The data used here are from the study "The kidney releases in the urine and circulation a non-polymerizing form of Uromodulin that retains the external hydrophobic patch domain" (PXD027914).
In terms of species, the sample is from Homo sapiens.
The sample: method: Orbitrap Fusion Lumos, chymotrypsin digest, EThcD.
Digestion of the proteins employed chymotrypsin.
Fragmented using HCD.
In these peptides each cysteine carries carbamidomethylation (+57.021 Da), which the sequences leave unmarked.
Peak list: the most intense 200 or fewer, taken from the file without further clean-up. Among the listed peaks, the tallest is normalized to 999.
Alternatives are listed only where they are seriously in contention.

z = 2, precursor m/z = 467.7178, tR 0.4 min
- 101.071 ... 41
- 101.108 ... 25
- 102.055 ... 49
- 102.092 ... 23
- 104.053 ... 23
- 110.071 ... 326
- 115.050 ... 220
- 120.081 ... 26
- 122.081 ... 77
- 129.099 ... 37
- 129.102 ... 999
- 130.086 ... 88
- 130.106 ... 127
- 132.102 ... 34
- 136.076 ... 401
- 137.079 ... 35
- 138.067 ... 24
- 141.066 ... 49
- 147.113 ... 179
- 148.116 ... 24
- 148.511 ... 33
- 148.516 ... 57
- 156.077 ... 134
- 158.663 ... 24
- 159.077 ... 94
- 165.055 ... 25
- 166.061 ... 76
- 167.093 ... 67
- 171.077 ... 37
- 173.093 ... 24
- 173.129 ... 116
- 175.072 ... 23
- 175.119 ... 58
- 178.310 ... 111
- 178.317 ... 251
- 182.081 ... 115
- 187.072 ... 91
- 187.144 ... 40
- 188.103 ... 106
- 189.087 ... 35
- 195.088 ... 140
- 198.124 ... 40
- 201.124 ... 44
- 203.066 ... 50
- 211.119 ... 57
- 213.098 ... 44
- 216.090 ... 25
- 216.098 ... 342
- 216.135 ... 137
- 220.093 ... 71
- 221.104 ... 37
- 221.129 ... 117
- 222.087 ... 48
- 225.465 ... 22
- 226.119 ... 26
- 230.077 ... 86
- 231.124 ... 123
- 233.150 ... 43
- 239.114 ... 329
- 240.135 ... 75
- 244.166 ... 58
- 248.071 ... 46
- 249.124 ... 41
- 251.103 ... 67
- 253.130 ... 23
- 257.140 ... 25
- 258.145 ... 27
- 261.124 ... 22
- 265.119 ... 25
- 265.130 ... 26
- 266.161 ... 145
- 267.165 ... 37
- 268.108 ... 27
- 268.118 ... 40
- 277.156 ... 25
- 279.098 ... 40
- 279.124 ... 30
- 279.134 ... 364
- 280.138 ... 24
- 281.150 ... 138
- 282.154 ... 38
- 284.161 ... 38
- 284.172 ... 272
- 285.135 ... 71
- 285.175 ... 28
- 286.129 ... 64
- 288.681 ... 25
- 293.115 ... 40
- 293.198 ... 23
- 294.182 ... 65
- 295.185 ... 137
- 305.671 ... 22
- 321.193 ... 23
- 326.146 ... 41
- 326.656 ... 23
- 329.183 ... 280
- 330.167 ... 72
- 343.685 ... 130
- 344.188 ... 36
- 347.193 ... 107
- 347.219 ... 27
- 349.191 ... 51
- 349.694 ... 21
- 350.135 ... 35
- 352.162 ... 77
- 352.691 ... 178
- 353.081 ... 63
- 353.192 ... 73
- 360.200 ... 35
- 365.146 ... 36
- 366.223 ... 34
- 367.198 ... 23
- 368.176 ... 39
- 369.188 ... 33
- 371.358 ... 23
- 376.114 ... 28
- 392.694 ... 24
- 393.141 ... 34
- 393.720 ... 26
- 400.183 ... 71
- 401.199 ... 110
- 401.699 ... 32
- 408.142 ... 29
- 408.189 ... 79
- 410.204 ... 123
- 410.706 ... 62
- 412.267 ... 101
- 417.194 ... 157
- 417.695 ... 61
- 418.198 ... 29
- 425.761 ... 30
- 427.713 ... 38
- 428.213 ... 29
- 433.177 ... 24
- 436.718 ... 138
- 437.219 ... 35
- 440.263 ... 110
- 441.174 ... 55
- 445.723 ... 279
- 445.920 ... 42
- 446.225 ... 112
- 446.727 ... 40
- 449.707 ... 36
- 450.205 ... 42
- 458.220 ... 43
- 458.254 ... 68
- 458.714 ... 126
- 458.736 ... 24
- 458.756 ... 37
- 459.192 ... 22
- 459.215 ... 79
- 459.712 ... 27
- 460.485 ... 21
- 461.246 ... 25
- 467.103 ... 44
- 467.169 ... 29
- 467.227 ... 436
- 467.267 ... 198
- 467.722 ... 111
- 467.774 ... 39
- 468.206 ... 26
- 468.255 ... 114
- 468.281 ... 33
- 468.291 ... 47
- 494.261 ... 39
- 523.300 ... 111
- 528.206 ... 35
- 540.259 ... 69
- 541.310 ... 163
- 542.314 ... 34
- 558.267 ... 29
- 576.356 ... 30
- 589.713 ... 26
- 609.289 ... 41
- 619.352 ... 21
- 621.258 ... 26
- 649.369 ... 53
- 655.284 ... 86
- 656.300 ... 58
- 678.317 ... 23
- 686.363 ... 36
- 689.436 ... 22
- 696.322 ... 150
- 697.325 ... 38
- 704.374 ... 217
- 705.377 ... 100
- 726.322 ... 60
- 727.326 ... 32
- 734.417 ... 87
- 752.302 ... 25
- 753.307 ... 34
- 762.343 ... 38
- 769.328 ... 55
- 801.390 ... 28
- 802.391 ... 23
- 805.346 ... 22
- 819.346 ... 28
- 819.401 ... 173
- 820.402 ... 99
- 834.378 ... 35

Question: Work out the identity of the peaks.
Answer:
m/z 101.108: immonium K
m/z 110.071: immonium H
m/z 136.076: immonium Y
m/z 137.079: immonium Y iso1
m/z 182.081: y1
m/z 211.119: a2
m/z 221.104: b2-H2O
m/z 239.114: b2
m/z 261.124: y2-H2O
m/z 279.134: y2
m/z 280.138: y2 iso1
m/z 326.146: b3
m/z 368.176: b7-H2O^2+
m/z 408.189: y7-H2O^2+
m/z 417.194: y7^2+
m/z 417.695: y7^2+ iso1
m/z 418.198: y7^2+ iso2
m/z 428.213: internal DSKP
m/z 441.174: b4
m/z 458.714: precursor-H2O^2+
m/z 494.261: y4
m/z 528.206: b5
m/z 609.289: y5
m/z 656.300: b6
m/z 678.317: y6-H2O
m/z 696.322: y6
m/z 697.325: y6 iso1

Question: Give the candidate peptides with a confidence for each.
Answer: THSDSKPY
Assignment confidence: 0.99
Next best: none

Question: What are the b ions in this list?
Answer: b2, b3, b4, b5 and b6.

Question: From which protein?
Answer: Neutral alpha-glucosidase AB (GANAB, Q14697), residues 232 to 239.

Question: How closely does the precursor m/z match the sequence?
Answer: A theoretical m/z of 467.7169 puts the error at +2.0 ppm.